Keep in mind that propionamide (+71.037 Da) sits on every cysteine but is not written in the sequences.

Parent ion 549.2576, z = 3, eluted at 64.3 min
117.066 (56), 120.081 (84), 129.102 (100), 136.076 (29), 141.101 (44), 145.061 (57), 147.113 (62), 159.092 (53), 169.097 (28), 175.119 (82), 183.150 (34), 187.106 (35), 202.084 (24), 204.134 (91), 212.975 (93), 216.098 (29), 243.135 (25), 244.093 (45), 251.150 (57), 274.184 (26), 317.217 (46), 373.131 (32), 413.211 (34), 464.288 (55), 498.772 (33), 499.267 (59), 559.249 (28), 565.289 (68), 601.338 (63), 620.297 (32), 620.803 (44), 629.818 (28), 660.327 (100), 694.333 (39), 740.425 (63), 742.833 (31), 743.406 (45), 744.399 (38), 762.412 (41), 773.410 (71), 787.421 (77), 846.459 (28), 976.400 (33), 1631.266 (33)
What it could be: {"GSNEEDQVWHFLGK": "99%"}
Modified residues: none | Monoisotopic mass: 1644.7532 Da | Error: -1.4 ppm | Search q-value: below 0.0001 | Protein: inorganic diphosphatase (PPA2, A0A3Q1LXA8) | Residues: 329-342
Peak assignments:
117.066 56 a2
120.081 84 immonium F
129.102 100 y1-H2O
136.076 29 unassigned
141.101 44 unassigned
145.061 57 b2
147.113 62 y1
159.092 53 immonium W
169.097 28 unassigned
175.119 82 unassigned
183.150 34 unassigned
187.106 35 y2-NH3
202.084 24 internal-SN
204.134 91 y2
212.975 93 unassigned
216.098 29 internal-NE-CO
243.135 25 unassigned
244.093 45 internal-NE
251.150 57 unassigned
274.184 26 unassigned
317.217 46 y3
373.131 32 unassigned
413.211 34 unassigned
464.288 55 y4
498.772 33 unassigned
499.267 59 y8-NH3++
559.249 28 unassigned
565.289 68 y9++
601.338 63 y5
620.297 32 unassigned
620.803 44 y10-H2O++
629.818 28 y10++
660.327 100 unassigned
694.333 39 y11++
740.425 63 unassigned
742.833 31 y12-NH3++
743.406 45 unassigned
744.399 38 unassigned
762.412 41 unassigned
773.410 71 unassigned
787.421 77 y6
846.459 28 unassigned
976.400 33 unassigned
1631.266 33 unassigned

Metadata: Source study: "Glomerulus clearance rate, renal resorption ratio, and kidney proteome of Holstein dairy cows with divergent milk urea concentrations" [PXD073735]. Material from Bos taurus was analysed. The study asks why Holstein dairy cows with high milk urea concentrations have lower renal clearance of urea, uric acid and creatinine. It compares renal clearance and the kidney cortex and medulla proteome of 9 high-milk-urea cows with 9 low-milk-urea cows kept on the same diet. Sample details: strain: German Holstein; material: kidney cortex and medulla; medium: total mixed ration, 15% crude protein. The enzyme used for digestion was trypsin. Instrument used: Q Exactive HF.